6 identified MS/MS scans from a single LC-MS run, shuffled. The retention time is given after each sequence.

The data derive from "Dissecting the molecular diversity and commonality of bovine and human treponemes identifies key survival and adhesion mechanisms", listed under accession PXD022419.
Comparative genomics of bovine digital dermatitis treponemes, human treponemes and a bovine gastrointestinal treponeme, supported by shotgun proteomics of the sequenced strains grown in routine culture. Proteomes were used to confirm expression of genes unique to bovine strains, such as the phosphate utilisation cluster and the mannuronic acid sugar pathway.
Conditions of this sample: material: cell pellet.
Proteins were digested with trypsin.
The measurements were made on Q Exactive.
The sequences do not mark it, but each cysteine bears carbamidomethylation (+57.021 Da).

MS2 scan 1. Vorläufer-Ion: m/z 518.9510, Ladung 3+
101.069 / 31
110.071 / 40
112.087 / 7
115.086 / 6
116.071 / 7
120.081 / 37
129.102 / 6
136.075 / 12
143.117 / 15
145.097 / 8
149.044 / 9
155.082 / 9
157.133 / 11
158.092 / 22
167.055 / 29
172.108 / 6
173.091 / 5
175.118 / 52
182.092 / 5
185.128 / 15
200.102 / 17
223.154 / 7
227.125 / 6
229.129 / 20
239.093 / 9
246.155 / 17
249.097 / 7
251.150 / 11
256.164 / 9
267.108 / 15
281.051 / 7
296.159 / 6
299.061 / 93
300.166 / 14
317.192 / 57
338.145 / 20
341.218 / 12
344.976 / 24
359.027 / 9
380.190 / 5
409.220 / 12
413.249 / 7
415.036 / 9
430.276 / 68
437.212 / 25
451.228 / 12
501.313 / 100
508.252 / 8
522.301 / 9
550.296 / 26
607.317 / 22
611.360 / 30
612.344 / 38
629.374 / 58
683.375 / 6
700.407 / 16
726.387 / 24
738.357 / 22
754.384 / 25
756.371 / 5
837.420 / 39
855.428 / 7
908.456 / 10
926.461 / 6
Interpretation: VAEHLGFTAQALAAR (99%)
What each peak is:
101.069 / 31 = immonium Q
110.071 / 40 = immonium H
112.087 / 7 = immonium R-NH3
115.086 / 6 = n/a
116.071 / 7 = n/a
120.081 / 37 = immonium F
129.102 / 6 = n/a
136.075 / 12 = n/a
143.117 / 15 = a2
145.097 / 8 = int(TA-CO)
149.044 / 9 = n/a
155.082 / 9 = int(TA-H2O)
157.133 / 11 = int(AL-CO)
158.092 / 22 = y1-NH3
167.055 / 29 = n/a
172.108 / 6 = int(AQ-CO)
173.091 / 5 = int(TA)
175.118 / 52 = y1
182.092 / 5 = n/a
185.128 / 15 = int(AL)
200.102 / 17 = int(AQ)
223.154 / 7 = int(HL-CO)
227.125 / 6 = n/a
229.129 / 20 = y2-NH3
239.093 / 9 = n/a
246.155 / 17 = y2
249.097 / 7 = int(EH-H2O)
251.150 / 11 = int(HL)
256.164 / 9 = int(ALA)
267.108 / 15 = int(EH)
281.051 / 7 = n/a
296.159 / 6 = n/a
299.061 / 93 = n/a
300.166 / 14 = y3-NH3
317.192 / 57 = y3
338.145 / 20 = int(AEH)
341.218 / 12 = n/a
344.976 / 24 = n/a
359.027 / 9 = n/a
380.190 / 5 = int(EHL)
409.220 / 12 = a4
413.249 / 7 = y4-NH3
415.036 / 9 = n/a
430.276 / 68 = y4
437.212 / 25 = b4
451.228 / 12 = int(AEHL)
501.313 / 100 = y5
508.252 / 8 = n/a
522.301 / 9 = a5
550.296 / 26 = b5
607.317 / 22 = b6
611.360 / 30 = n/a
612.344 / 38 = y6-NH3
629.374 / 58 = y6
683.375 / 6 = y7-NH3
700.407 / 16 = y7
726.387 / 24 = a7
738.357 / 22 = n/a
754.384 / 25 = b7
756.371 / 5 = n/a
837.420 / 39 = b8-H2O
855.428 / 7 = b8
908.456 / 10 = b9-H2O
926.461 / 6 = b9
Elution time: 46.7 minutes

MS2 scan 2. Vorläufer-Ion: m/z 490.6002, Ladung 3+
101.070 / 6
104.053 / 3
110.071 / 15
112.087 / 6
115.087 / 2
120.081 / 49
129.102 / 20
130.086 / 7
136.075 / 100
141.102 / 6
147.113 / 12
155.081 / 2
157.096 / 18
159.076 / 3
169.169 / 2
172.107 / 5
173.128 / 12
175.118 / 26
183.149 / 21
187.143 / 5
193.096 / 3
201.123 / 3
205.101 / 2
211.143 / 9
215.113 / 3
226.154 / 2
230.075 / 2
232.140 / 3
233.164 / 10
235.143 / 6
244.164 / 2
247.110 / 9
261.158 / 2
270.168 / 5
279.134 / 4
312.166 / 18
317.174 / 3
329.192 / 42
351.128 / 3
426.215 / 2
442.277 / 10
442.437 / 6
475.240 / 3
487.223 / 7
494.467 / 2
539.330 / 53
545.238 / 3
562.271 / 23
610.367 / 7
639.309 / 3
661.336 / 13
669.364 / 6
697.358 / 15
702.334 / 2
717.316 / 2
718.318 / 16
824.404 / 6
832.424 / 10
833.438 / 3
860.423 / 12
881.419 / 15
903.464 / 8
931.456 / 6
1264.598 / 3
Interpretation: DNTRPLYAPLPGR (99%)
What each peak is:
101.070 / 6 = n/a
104.053 / 3 = n/a
110.071 / 15 = n/a
112.087 / 6 = immonium R-NH3
115.087 / 2 = n/a
120.081 / 49 = n/a
129.102 / 20 = n/a
130.086 / 7 = n/a
136.075 / 100 = immonium Y
141.102 / 6 = n/a
147.113 / 12 = n/a
155.081 / 2 = int(PG)
157.096 / 18 = n/a
159.076 / 3 = n/a
169.169 / 2 = n/a
172.107 / 5 = n/a
173.128 / 12 = n/a
175.118 / 26 = y1
183.149 / 21 = int(PL-CO)
187.143 / 5 = n/a
193.096 / 3 = n/a
201.123 / 3 = n/a
205.101 / 2 = n/a
211.143 / 9 = int(PL)
215.113 / 3 = y2-NH3
226.154 / 2 = n/a
230.075 / 2 = b2
232.140 / 3 = y2
233.164 / 10 = n/a
235.143 / 6 = n/a
244.164 / 2 = n/a
247.110 / 9 = n/a
261.158 / 2 = n/a
270.168 / 5 = y5 2+
279.134 / 4 = n/a
312.166 / 18 = y3-NH3
317.174 / 3 = n/a
329.192 / 42 = y3
351.128 / 3 = n/a
426.215 / 2 = n/a
442.277 / 10 = y4
442.437 / 6 = n/a
475.240 / 3 = n/a
487.223 / 7 = b4
494.467 / 2 = n/a
539.330 / 53 = y5
545.238 / 3 = n/a
562.271 / 23 = n/a
610.367 / 7 = y6
639.309 / 3 = n/a
661.336 / 13 = n/a
669.364 / 6 = y12-NH3 2+
697.358 / 15 = b6
702.334 / 2 = n/a
717.316 / 2 = n/a
718.318 / 16 = n/a
824.404 / 6 = n/a
832.424 / 10 = a7
833.438 / 3 = n/a
860.423 / 12 = b7
881.419 / 15 = n/a
903.464 / 8 = a8
931.456 / 6 = b8
1264.598 / 3 = n/a
Elution time: 44.3 minutes

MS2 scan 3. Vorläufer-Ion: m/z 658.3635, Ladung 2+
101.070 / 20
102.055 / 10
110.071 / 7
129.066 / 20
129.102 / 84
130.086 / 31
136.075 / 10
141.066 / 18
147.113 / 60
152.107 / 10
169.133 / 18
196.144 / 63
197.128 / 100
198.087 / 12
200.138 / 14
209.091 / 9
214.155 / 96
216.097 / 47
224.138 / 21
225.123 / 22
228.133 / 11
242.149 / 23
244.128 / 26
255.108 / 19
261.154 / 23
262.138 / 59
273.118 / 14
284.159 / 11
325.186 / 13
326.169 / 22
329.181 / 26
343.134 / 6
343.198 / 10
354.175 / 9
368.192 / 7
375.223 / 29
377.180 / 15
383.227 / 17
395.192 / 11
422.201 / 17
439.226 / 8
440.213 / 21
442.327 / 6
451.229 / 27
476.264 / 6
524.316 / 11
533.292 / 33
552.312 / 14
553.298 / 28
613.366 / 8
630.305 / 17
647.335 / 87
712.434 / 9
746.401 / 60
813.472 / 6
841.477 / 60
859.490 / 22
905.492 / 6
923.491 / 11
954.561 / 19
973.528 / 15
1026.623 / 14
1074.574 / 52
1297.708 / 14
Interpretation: QLTNLVNGTIDK (99%)
What each peak is:
101.070 / 20 = a1
102.055 / 10 = n/a
110.071 / 7 = n/a
129.066 / 20 = n/a
129.102 / 84 = y1-H2O
130.086 / 31 = y1-NH3
136.075 / 10 = n/a
141.066 / 18 = n/a
147.113 / 60 = y1
152.107 / 10 = n/a
169.133 / 18 = n/a
196.144 / 63 = n/a
197.128 / 100 = n/a
198.087 / 12 = int(TN-H2O)
200.138 / 14 = int(NL-CO)
209.091 / 9 = n/a
214.155 / 96 = a2
216.097 / 47 = int(TN)
224.138 / 21 = b2-H2O
225.123 / 22 = b2-NH3
228.133 / 11 = int(NL)
242.149 / 23 = b2
244.128 / 26 = y2-H2O
255.108 / 19 = int(NGT-H2O)
261.154 / 23 = n/a
262.138 / 59 = y2
273.118 / 14 = int(NGT)
284.159 / 11 = n/a
325.186 / 13 = b3-H2O
326.169 / 22 = b3-NH3
329.181 / 26 = int(LTN)
343.134 / 6 = n/a
343.198 / 10 = b3
354.175 / 9 = n/a
368.192 / 7 = n/a
375.223 / 29 = y3
377.180 / 15 = n/a
383.227 / 17 = n/a
395.192 / 11 = n/a
422.201 / 17 = n/a
439.226 / 8 = b4-H2O
440.213 / 21 = b4-NH3
442.327 / 6 = n/a
451.229 / 27 = n/a
476.264 / 6 = y4
524.316 / 11 = n/a
533.292 / 33 = y5
552.312 / 14 = b5-H2O
553.298 / 28 = b5-NH3
613.366 / 8 = n/a
630.305 / 17 = y6-NH3
647.335 / 87 = y6
712.434 / 9 = n/a
746.401 / 60 = y7
813.472 / 6 = n/a
841.477 / 60 = y8-H2O
859.490 / 22 = y8
905.492 / 6 = n/a
923.491 / 11 = b9-H2O
954.561 / 19 = n/a
973.528 / 15 = y9
1026.623 / 14 = n/a
1074.574 / 52 = y10
1297.708 / 14 = n/a
Elution time: 47.6 minutes

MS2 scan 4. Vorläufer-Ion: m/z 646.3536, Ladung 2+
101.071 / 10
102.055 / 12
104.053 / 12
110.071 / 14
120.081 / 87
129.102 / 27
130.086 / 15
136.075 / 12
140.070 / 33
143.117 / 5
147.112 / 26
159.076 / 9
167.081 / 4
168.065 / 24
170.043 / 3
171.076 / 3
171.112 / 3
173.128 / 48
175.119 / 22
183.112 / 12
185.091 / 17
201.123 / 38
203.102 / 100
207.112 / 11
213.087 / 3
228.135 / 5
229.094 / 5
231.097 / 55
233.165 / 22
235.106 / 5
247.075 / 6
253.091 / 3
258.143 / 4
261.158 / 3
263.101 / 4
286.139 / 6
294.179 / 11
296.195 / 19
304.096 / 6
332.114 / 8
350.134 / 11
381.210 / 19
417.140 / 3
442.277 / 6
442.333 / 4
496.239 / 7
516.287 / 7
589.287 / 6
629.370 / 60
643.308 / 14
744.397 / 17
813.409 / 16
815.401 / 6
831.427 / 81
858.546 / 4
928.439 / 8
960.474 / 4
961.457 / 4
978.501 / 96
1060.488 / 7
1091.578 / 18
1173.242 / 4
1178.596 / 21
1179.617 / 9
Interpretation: ISIFSDLNNLR (99%)
What each peak is:
101.071 / 10 = n/a
102.055 / 12 = n/a
104.053 / 12 = n/a
110.071 / 14 = n/a
120.081 / 87 = immonium F
129.102 / 27 = n/a
130.086 / 15 = n/a
136.075 / 12 = n/a
140.070 / 33 = n/a
143.117 / 5 = n/a
147.112 / 26 = n/a
159.076 / 9 = n/a
167.081 / 4 = n/a
168.065 / 24 = n/a
170.043 / 3 = n/a
171.076 / 3 = n/a
171.112 / 3 = n/a
173.128 / 48 = a2
175.119 / 22 = y1
183.112 / 12 = b2-H2O
185.091 / 17 = n/a
201.123 / 38 = b2
203.102 / 100 = n/a
207.112 / 11 = int(FS-CO)
213.087 / 3 = n/a
228.135 / 5 = int(LN)
229.094 / 5 = int(NN)
231.097 / 55 = n/a
233.165 / 22 = int(IF-CO)
235.106 / 5 = int(FS)
247.075 / 6 = n/a
253.091 / 3 = n/a
258.143 / 4 = n/a
261.158 / 3 = int(IF)
263.101 / 4 = n/a
286.139 / 6 = n/a
294.179 / 11 = n/a
296.195 / 19 = b3-H2O
304.096 / 6 = n/a
332.114 / 8 = n/a
350.134 / 11 = int(FSD)
381.210 / 19 = n/a
417.140 / 3 = n/a
442.277 / 6 = n/a
442.333 / 4 = n/a
496.239 / 7 = n/a
516.287 / 7 = y4
589.287 / 6 = n/a
629.370 / 60 = y5
643.308 / 14 = n/a
744.397 / 17 = y6
813.409 / 16 = y7-H2O
815.401 / 6 = n/a
831.427 / 81 = y7
858.546 / 4 = n/a
928.439 / 8 = n/a
960.474 / 4 = y8-H2O
961.457 / 4 = n/a
978.501 / 96 = y8
1060.488 / 7 = n/a
1091.578 / 18 = y9
1173.242 / 4 = n/a
1178.596 / 21 = n/a
1179.617 / 9 = n/a
Elution time: 66.6 minutes

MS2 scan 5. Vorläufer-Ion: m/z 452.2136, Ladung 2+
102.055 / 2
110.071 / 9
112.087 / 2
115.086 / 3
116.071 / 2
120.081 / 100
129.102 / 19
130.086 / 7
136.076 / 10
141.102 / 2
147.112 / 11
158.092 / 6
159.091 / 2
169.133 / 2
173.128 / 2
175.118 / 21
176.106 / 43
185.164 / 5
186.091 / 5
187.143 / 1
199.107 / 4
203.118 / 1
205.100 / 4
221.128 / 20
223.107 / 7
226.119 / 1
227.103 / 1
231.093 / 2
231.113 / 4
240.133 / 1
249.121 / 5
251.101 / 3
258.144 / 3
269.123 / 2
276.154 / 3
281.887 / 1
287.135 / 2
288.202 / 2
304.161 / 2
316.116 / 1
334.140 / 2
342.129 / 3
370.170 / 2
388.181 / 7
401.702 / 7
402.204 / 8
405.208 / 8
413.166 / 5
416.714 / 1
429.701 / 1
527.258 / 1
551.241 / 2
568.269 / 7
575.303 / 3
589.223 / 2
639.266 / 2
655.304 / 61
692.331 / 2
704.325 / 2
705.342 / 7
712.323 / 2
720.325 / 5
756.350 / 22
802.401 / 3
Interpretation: FTSYTER (99%)
What each peak is:
102.055 / 2 = immonium E
110.071 / 9 = n/a
112.087 / 2 = immonium R-NH3
115.086 / 3 = n/a
116.071 / 2 = n/a
120.081 / 100 = immonium F
129.102 / 19 = n/a
130.086 / 7 = n/a
136.076 / 10 = immonium Y
141.102 / 2 = n/a
147.112 / 11 = n/a
158.092 / 6 = y1-NH3
159.091 / 2 = n/a
169.133 / 2 = n/a
173.128 / 2 = n/a
175.118 / 21 = y1
176.106 / 43 = n/a
185.164 / 5 = n/a
186.091 / 5 = n/a
187.143 / 1 = n/a
199.107 / 4 = n/a
203.118 / 1 = n/a
205.100 / 4 = n/a
221.128 / 20 = a2
223.107 / 7 = int(SY-CO)
226.119 / 1 = n/a
227.103 / 1 = n/a
231.093 / 2 = n/a
231.113 / 4 = b2-H2O
240.133 / 1 = n/a
249.121 / 5 = b2
251.101 / 3 = int(SY)
258.144 / 3 = n/a
269.123 / 2 = n/a
276.154 / 3 = n/a
281.887 / 1 = n/a
287.135 / 2 = y2-NH3
288.202 / 2 = n/a
304.161 / 2 = y2
316.116 / 1 = n/a
334.140 / 2 = n/a
342.129 / 3 = n/a
370.170 / 2 = y6-NH3 2+
388.181 / 7 = y3-NH3
401.702 / 7 = n/a
402.204 / 8 = n/a
405.208 / 8 = y3
413.166 / 5 = n/a
416.714 / 1 = n/a
429.701 / 1 = n/a
527.258 / 1 = n/a
551.241 / 2 = y4-NH3
568.269 / 7 = y4
575.303 / 3 = n/a
589.223 / 2 = n/a
639.266 / 2 = n/a
655.304 / 61 = y5
692.331 / 2 = n/a
704.325 / 2 = n/a
705.342 / 7 = n/a
712.323 / 2 = n/a
720.325 / 5 = n/a
756.350 / 22 = y6
802.401 / 3 = n/a
Elution time: 27.7 minutes

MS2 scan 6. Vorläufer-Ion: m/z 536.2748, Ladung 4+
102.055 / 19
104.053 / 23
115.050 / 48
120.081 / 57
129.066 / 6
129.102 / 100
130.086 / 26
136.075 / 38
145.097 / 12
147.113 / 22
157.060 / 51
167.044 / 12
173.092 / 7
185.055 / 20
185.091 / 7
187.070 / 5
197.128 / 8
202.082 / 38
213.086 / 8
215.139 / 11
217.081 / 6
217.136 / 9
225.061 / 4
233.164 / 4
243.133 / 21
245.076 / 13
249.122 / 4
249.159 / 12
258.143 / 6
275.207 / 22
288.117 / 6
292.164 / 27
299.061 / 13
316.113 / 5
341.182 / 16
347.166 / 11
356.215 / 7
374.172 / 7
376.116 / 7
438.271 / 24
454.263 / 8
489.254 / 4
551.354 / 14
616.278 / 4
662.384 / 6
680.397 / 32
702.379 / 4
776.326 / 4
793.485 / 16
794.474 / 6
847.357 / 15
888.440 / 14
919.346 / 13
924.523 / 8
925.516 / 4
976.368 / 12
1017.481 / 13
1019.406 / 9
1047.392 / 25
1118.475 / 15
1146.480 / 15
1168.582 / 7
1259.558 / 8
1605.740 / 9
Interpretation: SNPDKLFTADEMIEIYKK (99%)
What each peak is:
102.055 / 19 = immonium E
104.053 / 23 = immonium M
115.050 / 48 = n/a
120.081 / 57 = immonium F
129.066 / 6 = n/a
129.102 / 100 = y1-H2O
130.086 / 26 = y1-NH3
136.075 / 38 = immonium Y
145.097 / 12 = n/a
147.113 / 22 = y1
157.060 / 51 = n/a
167.044 / 12 = n/a
173.092 / 7 = n/a
185.055 / 20 = b2-NH3
185.091 / 7 = n/a
187.070 / 5 = n/a
197.128 / 8 = n/a
202.082 / 38 = b2
213.086 / 8 = n/a
215.139 / 11 = n/a
217.081 / 6 = n/a
217.136 / 9 = n/a
225.061 / 4 = n/a
233.164 / 4 = n/a
243.133 / 21 = n/a
245.076 / 13 = n/a
249.122 / 4 = n/a
249.159 / 12 = n/a
258.143 / 6 = n/a
275.207 / 22 = y2
288.117 / 6 = int(TAD)
292.164 / 27 = n/a
299.061 / 13 = n/a
316.113 / 5 = int(ADE)
341.182 / 16 = int(PDK)
347.166 / 11 = n/a
356.215 / 7 = int(IEI)
374.172 / 7 = int(EMI)
376.116 / 7 = int(DEM)
438.271 / 24 = y3
454.263 / 8 = int(PDKL)
489.254 / 4 = n/a
551.354 / 14 = y4
616.278 / 4 = n/a
662.384 / 6 = y5-H2O
680.397 / 32 = y5
702.379 / 4 = int(PDKLFT)
776.326 / 4 = n/a
793.485 / 16 = y6
794.474 / 6 = n/a
847.357 / 15 = n/a
888.440 / 14 = n/a
919.346 / 13 = n/a
924.523 / 8 = y7
925.516 / 4 = n/a
976.368 / 12 = n/a
1017.481 / 13 = n/a
1019.406 / 9 = n/a
1047.392 / 25 = n/a
1118.475 / 15 = n/a
1146.480 / 15 = n/a
1168.582 / 7 = y9
1259.558 / 8 = n/a
1605.740 / 9 = n/a
Elution time: 56.7 minutes